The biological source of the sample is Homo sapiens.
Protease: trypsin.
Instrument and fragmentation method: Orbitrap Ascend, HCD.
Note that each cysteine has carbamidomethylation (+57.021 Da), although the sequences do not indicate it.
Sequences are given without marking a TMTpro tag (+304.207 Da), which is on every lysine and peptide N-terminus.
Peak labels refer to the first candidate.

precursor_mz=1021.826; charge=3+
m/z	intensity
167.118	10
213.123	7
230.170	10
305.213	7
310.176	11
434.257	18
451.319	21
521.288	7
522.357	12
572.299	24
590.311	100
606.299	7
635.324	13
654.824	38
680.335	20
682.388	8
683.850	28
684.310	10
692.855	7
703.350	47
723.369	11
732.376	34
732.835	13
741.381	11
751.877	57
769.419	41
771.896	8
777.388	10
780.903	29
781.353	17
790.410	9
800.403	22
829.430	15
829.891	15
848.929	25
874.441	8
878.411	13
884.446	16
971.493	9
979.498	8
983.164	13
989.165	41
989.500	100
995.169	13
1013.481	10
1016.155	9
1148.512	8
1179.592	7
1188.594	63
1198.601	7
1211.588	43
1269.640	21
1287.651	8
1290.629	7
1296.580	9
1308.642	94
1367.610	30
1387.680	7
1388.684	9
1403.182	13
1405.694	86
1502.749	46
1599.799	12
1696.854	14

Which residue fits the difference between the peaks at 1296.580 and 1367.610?
The gap amounts to 71.030; the matching residue is alanine (A) at residue mass 71.037.

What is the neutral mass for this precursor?
The value is 3062.456 Da, the product of (m/z − 1.00728) and 3.

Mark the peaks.
y1	451.319
y2	522.357
y3	682.388
y4	769.419
y5	884.446
y6	1013.481
y8	1211.588
y8^2	606.299
y9	1308.642
y9^2	654.824
y10	1405.694
y10^2	703.350
y11	1502.749
y11^2	751.877
y12	1599.799
y12^2	800.403
y13	1696.854
y13^2	848.929
y19^2	1188.594
b1	434.257
b2	521.288
b8	1296.580
b9	1367.610
b9^2	684.310
b10^2	732.835
b12^2	829.891
b13^2	878.411
y9-18	1290.629
y10-18	1387.680
y19-18^2	1179.592
b3-98	590.311
b8-98	1198.601
b9-98	1269.640
b9-98^2	635.324
b10-98^2	683.850
b11-98^2	732.376
b12-98^2	780.903
b13-98^2	829.430
precursor-98^3	989.165
precursor-17^3	1016.155
int PPREEA	680.335
cleaved tag	305.213
precursor-98^3 iso1	989.500
y10-18 iso1	1388.684

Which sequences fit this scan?
ESS[+79.9663]PPREEAPPPPPPTEDSCAK 0.98